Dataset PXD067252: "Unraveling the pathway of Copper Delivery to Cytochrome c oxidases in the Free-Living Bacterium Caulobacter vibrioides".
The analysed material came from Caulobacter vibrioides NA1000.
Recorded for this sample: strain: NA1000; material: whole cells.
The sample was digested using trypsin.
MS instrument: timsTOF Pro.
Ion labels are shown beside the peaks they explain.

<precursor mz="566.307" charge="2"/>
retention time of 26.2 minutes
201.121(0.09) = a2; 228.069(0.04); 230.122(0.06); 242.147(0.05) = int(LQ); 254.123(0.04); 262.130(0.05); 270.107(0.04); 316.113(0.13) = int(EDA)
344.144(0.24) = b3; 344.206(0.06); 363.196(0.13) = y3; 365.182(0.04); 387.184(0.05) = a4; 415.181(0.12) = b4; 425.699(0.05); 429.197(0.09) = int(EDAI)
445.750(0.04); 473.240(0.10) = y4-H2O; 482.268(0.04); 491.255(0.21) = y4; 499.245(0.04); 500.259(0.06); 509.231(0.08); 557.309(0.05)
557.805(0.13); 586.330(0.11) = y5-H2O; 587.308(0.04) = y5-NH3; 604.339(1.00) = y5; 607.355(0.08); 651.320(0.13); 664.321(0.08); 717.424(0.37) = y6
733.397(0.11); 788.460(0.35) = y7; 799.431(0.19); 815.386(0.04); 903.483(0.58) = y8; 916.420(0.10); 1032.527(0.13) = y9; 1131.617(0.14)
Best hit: VEDAILQSTR - near certain
Molecular formula: C47H82N14O18
Monoisotopic mass: 1130.5932 Da
Intensity explained: 69%
Organism: Caulobacter vibrioides
Neutral mass: 1130.599 Da
Order taken from the database: S8-R10